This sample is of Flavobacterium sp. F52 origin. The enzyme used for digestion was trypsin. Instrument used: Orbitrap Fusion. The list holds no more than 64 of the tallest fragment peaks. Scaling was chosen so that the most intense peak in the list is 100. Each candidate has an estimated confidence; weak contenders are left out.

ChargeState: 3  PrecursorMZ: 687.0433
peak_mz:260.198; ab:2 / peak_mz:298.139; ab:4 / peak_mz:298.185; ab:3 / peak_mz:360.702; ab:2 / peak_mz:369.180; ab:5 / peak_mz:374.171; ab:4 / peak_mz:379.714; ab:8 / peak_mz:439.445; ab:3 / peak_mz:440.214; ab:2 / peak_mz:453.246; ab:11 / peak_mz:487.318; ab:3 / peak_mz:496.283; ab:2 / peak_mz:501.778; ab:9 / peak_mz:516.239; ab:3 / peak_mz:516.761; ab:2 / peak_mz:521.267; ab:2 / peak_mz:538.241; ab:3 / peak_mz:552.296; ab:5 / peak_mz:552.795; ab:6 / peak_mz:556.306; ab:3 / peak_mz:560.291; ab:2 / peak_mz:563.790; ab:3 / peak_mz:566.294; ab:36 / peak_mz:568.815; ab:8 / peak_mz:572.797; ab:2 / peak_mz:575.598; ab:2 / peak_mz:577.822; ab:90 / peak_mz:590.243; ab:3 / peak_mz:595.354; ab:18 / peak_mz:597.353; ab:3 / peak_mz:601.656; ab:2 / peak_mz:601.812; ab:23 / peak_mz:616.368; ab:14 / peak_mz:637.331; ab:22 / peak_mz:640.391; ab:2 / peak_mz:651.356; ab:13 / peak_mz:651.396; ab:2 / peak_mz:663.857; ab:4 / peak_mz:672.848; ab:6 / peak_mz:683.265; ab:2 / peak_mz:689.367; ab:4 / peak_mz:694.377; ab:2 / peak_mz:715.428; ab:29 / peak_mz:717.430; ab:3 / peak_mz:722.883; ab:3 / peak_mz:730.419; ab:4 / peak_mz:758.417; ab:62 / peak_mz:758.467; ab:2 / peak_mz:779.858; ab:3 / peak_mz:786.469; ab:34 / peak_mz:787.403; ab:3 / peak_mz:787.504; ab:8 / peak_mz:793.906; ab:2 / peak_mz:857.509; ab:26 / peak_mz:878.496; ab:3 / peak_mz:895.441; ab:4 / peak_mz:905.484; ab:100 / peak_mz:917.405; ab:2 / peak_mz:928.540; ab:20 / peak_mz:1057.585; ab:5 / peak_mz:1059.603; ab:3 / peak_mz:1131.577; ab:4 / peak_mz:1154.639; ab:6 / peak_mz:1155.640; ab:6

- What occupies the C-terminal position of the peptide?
  Lysine (K).

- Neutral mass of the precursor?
  The calculation (m/z − 1.00728) × 3 returns 2058.108 Da.

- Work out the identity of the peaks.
  260.20: y2; 487.32: y4; 616.37: y5; 715.43: y6; 786.47: y7; 857.51: y8; 928.54: y9; 1057.59: y10; 1154.64: y11; 577.82: y11^2; 651.36: y12^2; 496.28: b4; 595.35: b5; 758.42: b6; 379.71: b6^2; 905.48: b7; 453.25: b7^2; 1131.58: b9; 566.29: b9^2; 601.81: b10^2; 637.33: b11^2; 672.85: b12^2; 568.82: y11-18^2; 730.42: a6; 298.14: int(PEA); 374.17: int(FPE); 440.21: int(PEAAA); 1155.64: y11 M+1

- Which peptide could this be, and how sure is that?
  #1 RPIEVYFPEAAAVENLLK 0.99

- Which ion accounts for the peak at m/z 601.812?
  The peak at m/z 601.812 comes from b10^2, that is, the first 10 residues (RPIEVYFPEA), charge 2+.

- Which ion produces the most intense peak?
  You are looking at b7 at m/z 905.484, which corresponds to the first 7 residues (RPIEVYF), charge 1+.

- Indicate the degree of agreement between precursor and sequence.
  Calculated m/z 687.0456 implies an error of -3.4 ppm.

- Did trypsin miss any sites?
  Count: 0.